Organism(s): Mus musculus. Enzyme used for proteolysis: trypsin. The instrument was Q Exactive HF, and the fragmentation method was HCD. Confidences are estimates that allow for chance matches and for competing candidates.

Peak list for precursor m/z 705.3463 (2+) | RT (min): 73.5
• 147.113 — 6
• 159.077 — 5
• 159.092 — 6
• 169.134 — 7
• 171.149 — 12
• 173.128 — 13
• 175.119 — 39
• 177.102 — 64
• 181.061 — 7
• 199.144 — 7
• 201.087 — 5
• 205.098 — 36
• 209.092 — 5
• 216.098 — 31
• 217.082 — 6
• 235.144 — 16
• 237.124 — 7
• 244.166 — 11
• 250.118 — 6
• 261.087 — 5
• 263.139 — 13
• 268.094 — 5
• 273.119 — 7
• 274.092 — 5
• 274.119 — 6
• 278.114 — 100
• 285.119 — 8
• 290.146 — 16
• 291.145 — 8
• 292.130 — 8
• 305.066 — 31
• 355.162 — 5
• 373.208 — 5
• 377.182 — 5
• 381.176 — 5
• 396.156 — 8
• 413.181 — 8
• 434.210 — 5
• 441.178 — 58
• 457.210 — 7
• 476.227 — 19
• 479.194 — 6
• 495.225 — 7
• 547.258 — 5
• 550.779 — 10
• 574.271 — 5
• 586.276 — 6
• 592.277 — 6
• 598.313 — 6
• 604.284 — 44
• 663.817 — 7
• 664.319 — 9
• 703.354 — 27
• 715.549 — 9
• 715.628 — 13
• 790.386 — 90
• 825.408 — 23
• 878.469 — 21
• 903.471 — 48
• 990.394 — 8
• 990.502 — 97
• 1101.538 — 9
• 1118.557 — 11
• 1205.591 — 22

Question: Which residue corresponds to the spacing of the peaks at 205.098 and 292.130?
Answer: Gap: 87.032 | Match: serine (S) | Residue mass: 87.032

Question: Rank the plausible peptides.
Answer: GFSQSLSVQWDR
Posterior probability: 99%
Next best: n/a

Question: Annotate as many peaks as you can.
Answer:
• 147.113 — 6 unknown
• 159.077 — 5 unknown
• 159.092 — 6 imm. W
• 169.134 — 7 unknown
• 171.149 — 12 unknown
• 173.128 — 13 unknown
• 175.119 — 39 y1
• 177.102 — 64 a2
• 181.061 — 7 unknown
• 199.144 — 7 unknown
• 201.087 — 5 unknown
• 205.098 — 36 b2
• 209.092 — 5 unknown
• 216.098 — 31 SQ internal
• 217.082 — 6 unknown
• 235.144 — 16 unknown
• 237.124 — 7 unknown
• 244.166 — 11 unknown
• 250.118 — 6 unknown
• 261.087 — 5 unknown
• 263.139 — 13 unknown
• 268.094 — 5 unknown
• 273.119 — 7 y2-NH3
• 274.092 — 5 unknown
• 274.119 — 6 b3-H2O
• 278.114 — 100 unknown
• 285.119 — 8 unknown
• 290.146 — 16 y2
• 291.145 — 8 unknown
• 292.130 — 8 b3
• 305.066 — 31 unknown
• 355.162 — 5 unknown
• 373.208 — 5 unknown
• 377.182 — 5 unknown
• 381.176 — 5 unknown
• 396.156 — 8 unknown
• 413.181 — 8 unknown
• 434.210 — 5 unknown
• 441.178 — 58 unknown
• 457.210 — 7 unknown
• 476.227 — 19 y3
• 479.194 — 6 unknown
• 495.225 — 7 unknown
• 547.258 — 5 unknown
• 550.779 — 10 y9-H2O 2+
• 574.271 — 5 unknown
• 586.276 — 6 y4-H2O
• 592.277 — 6 unknown
• 598.313 — 6 unknown
• 604.284 — 44 y4
• 663.817 — 7 unknown
• 664.319 — 9 unknown
• 703.354 — 27 y5
• 715.549 — 9 unknown
• 715.628 — 13 unknown
• 790.386 — 90 y6
• 825.408 — 23 unknown
• 878.469 — 21 unknown
• 903.471 — 48 y7
• 990.394 — 8 unknown
• 990.502 — 97 y8
• 1101.538 — 9 y9-NH3
• 1118.557 — 11 y9
• 1205.591 — 22 y10

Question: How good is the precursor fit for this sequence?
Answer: That is an error of +3.2 ppm, since the calculated m/z is 705.3440.

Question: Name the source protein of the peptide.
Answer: Zinc-alpha-2-glycoprotein (Azgp1, Q64726), residues 281 to 292.